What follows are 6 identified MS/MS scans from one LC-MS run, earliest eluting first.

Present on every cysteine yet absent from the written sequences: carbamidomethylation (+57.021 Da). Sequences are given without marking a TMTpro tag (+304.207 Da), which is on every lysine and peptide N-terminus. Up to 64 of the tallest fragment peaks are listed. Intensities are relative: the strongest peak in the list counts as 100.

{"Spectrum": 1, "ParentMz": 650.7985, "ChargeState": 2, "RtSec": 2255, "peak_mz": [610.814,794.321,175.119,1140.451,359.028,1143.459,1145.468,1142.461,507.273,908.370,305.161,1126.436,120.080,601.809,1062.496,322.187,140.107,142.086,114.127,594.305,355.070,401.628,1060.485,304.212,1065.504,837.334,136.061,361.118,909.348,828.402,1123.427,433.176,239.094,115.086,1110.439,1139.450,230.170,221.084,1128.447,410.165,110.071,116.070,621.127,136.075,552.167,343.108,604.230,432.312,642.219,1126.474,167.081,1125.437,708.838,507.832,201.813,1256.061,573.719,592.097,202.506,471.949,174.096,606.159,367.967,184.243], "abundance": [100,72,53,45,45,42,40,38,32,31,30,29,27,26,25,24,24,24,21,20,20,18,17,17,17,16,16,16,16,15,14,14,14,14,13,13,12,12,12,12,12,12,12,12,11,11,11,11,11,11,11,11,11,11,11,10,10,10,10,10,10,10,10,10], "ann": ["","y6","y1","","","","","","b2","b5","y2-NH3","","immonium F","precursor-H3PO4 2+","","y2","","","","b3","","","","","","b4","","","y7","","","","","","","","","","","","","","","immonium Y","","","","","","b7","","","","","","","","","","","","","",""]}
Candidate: SDSY[Phospho]AAFR
Estimated probability: 99%
Mods: phosphorylation on Y4
Calculated monoisotopic mass: 1299.5821 Da
Species: Homo sapiens
Residues whose order the peaks leave open: none

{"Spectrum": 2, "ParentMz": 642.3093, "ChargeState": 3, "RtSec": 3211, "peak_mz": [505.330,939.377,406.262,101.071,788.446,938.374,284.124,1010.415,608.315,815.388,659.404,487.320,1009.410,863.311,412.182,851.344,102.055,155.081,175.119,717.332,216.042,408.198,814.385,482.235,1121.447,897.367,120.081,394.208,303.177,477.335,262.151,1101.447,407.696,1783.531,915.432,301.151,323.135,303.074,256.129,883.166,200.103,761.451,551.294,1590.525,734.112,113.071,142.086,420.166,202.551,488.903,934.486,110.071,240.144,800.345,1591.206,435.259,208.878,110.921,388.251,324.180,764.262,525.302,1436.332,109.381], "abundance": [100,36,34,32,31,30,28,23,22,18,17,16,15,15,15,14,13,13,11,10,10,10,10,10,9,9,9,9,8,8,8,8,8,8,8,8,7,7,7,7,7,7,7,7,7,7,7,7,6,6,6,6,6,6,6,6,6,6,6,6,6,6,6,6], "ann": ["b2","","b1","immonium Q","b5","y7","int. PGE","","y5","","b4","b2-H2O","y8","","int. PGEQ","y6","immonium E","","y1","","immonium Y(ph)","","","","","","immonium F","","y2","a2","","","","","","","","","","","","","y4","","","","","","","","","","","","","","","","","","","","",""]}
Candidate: TVPGEQASY[Phospho]GTFQR
Estimated probability: 99%
Mods: phosphorylation on Y9
Calculated monoisotopic mass: 1923.9052 Da
Species: Homo sapiens
Residues whose order the peaks leave open: P3-G4, T11-F12

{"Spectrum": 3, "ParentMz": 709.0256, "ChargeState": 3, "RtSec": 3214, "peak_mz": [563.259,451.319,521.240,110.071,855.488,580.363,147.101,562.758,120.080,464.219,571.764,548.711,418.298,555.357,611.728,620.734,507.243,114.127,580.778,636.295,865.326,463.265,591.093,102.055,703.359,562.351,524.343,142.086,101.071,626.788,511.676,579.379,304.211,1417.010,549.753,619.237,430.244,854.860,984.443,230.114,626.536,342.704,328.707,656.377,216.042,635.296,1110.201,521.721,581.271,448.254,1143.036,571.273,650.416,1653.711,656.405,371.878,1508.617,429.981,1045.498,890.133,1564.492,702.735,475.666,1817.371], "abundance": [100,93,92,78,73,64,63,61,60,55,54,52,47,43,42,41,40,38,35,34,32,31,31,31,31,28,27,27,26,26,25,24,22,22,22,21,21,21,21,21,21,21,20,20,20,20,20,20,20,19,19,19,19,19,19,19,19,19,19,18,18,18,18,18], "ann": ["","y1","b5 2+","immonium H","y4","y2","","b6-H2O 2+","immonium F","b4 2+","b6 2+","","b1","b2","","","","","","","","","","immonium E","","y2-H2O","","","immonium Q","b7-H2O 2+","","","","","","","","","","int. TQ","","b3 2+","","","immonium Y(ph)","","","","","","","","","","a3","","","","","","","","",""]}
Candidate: LHEY[Phospho]NTQFQEK
Estimated probability: 99%
Mods: phosphorylation on Y4
Calculated monoisotopic mass: 2124.0538 Da
Species: Homo sapiens
Residues whose order the peaks leave open: F8-Q9

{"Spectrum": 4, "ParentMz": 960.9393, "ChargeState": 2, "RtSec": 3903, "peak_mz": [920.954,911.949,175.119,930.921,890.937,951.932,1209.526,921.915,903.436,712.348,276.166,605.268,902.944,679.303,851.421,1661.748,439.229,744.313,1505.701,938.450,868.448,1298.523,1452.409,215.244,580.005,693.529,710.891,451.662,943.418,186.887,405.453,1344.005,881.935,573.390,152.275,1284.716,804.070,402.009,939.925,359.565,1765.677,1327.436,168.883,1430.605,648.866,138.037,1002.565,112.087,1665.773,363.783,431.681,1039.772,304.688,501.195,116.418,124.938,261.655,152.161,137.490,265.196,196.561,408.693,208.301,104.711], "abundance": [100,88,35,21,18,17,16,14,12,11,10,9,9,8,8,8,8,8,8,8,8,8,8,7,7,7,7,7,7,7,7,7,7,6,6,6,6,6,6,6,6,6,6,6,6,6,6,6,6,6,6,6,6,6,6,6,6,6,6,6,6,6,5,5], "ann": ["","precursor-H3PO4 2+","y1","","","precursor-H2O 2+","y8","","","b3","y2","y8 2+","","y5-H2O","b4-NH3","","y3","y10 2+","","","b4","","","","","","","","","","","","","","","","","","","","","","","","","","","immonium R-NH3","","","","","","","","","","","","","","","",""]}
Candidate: EYDRLY[Phospho]EEYTR
Estimated probability: 98%
Mods: phosphorylation on Y6
Calculated monoisotopic mass: 1919.8627 Da
Residues whose order the peaks leave open: Y2-D3, L5-E8

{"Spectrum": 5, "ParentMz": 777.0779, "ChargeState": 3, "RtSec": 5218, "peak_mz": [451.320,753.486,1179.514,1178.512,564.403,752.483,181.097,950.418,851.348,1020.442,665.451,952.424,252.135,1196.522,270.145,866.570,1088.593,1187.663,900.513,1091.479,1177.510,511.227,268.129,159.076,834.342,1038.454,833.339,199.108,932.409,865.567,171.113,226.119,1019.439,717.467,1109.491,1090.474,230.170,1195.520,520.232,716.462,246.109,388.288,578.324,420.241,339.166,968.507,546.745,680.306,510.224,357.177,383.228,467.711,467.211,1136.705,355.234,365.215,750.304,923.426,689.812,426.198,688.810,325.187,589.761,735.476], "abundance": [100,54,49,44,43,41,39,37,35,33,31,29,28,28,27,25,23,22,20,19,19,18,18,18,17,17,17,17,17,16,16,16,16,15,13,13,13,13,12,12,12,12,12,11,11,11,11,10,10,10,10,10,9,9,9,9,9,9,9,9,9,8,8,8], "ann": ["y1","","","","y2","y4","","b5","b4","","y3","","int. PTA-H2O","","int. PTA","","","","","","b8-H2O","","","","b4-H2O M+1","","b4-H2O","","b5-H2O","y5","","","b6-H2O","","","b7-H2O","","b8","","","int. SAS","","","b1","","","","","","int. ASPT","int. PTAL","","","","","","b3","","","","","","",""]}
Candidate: DY[Phospho]STVSASPTALSTLK
Estimated probability: 99%
Mods: phosphorylation on Y2
Calculated monoisotopic mass: 2328.2111 Da
Species: Homo sapiens
Residues whose order the peaks leave open: Y2-S3, S6-S8, P9-A11

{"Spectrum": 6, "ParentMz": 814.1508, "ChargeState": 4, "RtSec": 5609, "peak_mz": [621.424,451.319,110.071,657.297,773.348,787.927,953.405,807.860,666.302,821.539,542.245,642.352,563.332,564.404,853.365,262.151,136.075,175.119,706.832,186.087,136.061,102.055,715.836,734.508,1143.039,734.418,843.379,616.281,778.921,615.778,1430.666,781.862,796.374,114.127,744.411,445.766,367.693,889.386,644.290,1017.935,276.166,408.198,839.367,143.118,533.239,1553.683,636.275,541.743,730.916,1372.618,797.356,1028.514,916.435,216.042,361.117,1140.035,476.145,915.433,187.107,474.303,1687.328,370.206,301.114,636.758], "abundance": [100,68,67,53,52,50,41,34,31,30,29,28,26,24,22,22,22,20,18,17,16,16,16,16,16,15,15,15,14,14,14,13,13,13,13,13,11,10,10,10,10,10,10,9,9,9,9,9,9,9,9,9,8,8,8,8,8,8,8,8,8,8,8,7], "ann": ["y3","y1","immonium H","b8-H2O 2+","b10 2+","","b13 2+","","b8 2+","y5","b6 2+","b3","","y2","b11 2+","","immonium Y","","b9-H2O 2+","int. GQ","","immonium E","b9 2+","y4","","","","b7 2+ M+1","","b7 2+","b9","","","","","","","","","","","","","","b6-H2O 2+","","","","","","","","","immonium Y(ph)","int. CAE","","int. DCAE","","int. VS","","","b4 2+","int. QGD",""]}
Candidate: AHEPTY[Phospho]FTVDCAEAGQGDVSIGIK
Estimated probability: 99%
Mods: phosphorylation on Y6
Calculated monoisotopic mass: 3252.5659 Da
Species: Homo sapiens
Residues whose order the peaks leave open: A1-E3, T5-Y6, A12-E13, A14-V19

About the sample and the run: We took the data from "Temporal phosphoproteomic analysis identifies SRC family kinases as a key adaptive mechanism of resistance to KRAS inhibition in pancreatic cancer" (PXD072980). The sample material stems from Homo sapiens. Experimental condition: strain: SU.86.86; material: pancreatic cancer cells. The protein sample was treated with trypsin for digestion. For these measurements the instrument was Orbitrap Exploris 480 and fragmentation was done by HCD.